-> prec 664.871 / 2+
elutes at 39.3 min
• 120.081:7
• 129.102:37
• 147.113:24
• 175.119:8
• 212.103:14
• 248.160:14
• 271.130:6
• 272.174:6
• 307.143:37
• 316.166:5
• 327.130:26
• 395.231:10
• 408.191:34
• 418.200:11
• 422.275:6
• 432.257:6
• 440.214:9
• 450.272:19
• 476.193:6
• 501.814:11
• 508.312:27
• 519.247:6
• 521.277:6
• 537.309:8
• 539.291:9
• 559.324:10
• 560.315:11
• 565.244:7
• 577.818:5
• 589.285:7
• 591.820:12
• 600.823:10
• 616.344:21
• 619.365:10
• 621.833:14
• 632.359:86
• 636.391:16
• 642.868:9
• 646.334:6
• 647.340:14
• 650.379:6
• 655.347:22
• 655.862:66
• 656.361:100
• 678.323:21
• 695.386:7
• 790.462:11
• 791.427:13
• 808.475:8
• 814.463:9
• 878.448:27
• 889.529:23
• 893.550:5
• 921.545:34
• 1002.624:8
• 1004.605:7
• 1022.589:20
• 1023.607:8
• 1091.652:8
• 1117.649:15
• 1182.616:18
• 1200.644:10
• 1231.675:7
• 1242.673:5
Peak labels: y1-18 = 129.102 | y1 = 147.113 | b2 = 212.103 | y2 = 307.143 | b3 = 327.130 | y3 = 408.191 | b4 = 440.214 | y8^2 = 501.814 | y4 = 521.277 | b5 = 539.291 | y9^2 = 559.324 | b10^2 = 591.820 | y10^2 = 616.344 | prec-18^2 = 655.862 | prec-17^2 = 656.361 | b6 = 695.386 | y6 = 790.462 | b7 = 808.475 | y7 = 889.529 | b8 = 921.545 | y8 = 1002.624 | b9-18 = 1004.605 | b9 = 1022.589 | y9 = 1117.649 | b10 = 1182.616 | y10 = 1231.675
Best hit: PNDIVRILTC[Carbamidomethyl]K (prob. 0.99)
Explained intensity: 55%; Observed mass: 1327.727 Da; Stretches of unproven order: none

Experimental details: Sample conditions: run type: standard. The fragmentation method was HCD. The peptides are synthetic standards.